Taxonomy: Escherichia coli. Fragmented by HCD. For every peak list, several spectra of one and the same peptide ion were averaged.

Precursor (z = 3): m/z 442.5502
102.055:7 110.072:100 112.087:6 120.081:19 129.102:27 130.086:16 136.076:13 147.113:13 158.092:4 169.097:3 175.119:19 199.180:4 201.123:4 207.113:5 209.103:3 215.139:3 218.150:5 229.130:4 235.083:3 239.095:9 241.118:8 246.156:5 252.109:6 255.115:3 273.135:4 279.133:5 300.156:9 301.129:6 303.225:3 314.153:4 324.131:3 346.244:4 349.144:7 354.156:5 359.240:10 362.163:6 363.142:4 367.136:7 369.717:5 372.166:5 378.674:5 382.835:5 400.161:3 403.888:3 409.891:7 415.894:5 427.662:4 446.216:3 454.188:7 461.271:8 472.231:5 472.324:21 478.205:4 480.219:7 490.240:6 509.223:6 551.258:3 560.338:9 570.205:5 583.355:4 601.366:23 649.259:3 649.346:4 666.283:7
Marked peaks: [(175.119, "y1"), (246.156, "y2"), (359.240, "y3"), (472.324, "y4"), (601.366, "y5"), (369.717, "y6++"), (363.142, "b5++"), (427.662, "b6++"), (158.092, "y1-NH3"), (229.130, "y2-NH3"), (583.355, "y5-H2O"), (235.083, "b3-H2O++"), (490.240, "b4-H3PO4"), (570.205, "b4-H2O"), (314.153, "b5-H3PO4++"), (378.674, "b6-H3PO4++"), (409.891, "p-H3PO4+++"), (102.055, "Imm-E"), (110.072, "Imm-H"), (112.087, "Imm-R-NH3"), (136.076, "Imm-Y")]
Sequence: RS[+79.9663]YTHELIAR (70%); RSYT[+79.9663]HELIAR (25%)
Same sequence; the site is what is uncertain.
From protein: Glutamate racemase (murI, P22634)